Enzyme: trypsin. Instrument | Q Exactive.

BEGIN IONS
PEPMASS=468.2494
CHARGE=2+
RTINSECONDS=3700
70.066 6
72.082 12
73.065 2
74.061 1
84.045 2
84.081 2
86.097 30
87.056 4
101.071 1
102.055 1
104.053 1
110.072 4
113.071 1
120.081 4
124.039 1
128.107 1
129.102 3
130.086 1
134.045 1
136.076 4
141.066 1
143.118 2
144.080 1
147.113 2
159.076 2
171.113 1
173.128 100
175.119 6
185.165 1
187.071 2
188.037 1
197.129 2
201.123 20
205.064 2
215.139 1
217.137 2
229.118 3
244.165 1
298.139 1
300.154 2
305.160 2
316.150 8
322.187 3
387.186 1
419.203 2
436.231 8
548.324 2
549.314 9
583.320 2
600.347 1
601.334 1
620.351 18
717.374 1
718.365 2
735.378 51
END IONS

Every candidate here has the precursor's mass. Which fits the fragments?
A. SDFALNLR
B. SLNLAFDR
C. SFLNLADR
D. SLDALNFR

Choice D (SLDALNFR).

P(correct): 0.99
Ions assigned: {"immonium L/I": 86.10, "immonium N": 87.06, "immonium F": 120.08, "DA-CO internal": 159.08, "a2+": 173.13, "y1+": 175.12, "DA internal": 187.07, "b2+": 201.12, "LD internal": 229.12, "b3-H2O+": 298.14, "LDA internal": 300.15, "y2-NH3+": 305.16, "b3+": 316.15, "y2+": 322.19, "b4+": 387.19, "y3-NH3+": 419.20, "y3+": 436.23, "y4+": 549.31, "y5+": 620.35, "y6-H2O+": 717.37, "y6+": 735.38}